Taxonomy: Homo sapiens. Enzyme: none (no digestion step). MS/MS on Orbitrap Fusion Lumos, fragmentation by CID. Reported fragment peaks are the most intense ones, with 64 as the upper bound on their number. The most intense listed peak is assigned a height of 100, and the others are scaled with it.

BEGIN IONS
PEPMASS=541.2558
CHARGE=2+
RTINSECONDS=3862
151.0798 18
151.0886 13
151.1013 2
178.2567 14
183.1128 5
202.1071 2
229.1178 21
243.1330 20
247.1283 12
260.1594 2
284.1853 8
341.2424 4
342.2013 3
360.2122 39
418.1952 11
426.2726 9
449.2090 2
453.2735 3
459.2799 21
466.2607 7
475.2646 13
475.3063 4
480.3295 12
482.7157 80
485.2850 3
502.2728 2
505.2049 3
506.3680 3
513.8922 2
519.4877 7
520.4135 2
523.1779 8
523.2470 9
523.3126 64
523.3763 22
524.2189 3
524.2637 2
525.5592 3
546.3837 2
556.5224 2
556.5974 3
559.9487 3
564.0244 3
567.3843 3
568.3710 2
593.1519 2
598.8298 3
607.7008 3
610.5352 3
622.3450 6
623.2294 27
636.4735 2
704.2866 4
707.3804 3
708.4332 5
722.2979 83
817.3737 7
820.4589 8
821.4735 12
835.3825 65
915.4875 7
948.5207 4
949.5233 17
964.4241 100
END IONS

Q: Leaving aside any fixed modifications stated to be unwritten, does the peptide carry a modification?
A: No, nothing to report.

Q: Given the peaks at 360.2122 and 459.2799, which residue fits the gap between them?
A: They sit 99.0677 apart, and that matches valine (V) (residue mass 99.0684).

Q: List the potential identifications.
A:
- TQDDYVLEV (99%)

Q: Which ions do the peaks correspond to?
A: 229.12 -> y2-H2O | 243.13 -> LE internal | 247.13 -> y2 | 342.20 -> y3-H2O | 360.21 -> y3 | 459.28 -> y4 | 622.35 -> y5 | 623.23 -> b5 | 704.29 -> b6-H2O | 722.30 -> b6 | 817.37 -> b7-H2O | 835.38 -> b7 | 964.42 -> b8